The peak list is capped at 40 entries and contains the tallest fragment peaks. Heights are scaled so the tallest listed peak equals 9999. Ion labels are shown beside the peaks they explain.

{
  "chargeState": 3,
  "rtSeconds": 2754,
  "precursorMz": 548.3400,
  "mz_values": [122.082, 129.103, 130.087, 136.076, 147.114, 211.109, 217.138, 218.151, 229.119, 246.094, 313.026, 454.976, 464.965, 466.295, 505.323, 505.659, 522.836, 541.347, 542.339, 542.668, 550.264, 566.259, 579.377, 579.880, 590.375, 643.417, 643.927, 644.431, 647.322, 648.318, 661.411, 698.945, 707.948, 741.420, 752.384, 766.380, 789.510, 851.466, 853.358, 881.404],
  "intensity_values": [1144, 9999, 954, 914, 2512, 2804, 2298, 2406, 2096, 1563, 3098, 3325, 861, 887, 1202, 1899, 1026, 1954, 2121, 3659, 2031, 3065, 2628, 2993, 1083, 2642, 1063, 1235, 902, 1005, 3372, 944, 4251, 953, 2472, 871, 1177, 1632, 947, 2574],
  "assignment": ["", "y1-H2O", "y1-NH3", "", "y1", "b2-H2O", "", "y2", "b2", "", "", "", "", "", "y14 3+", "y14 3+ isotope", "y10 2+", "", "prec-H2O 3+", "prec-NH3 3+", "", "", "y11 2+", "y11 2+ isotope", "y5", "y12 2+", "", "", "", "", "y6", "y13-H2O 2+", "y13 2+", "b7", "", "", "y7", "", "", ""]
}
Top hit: [Acetyl]-SVEKIAAIKAKIMAK (confident, 99%)
Modifications: acetylation on the N-terminus | Molecular formula: C74H135N19O20S | Monoisotopic mass: 1641.9851 Da | Precursor error: +7.9 ppm | Cleavages seen: 11 of 14 | Taxon: Homo sapiens | Measured neutral mass: 1641.998 Da

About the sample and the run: Sample source (organism): Homo sapiens. The fragmentation method was HCD.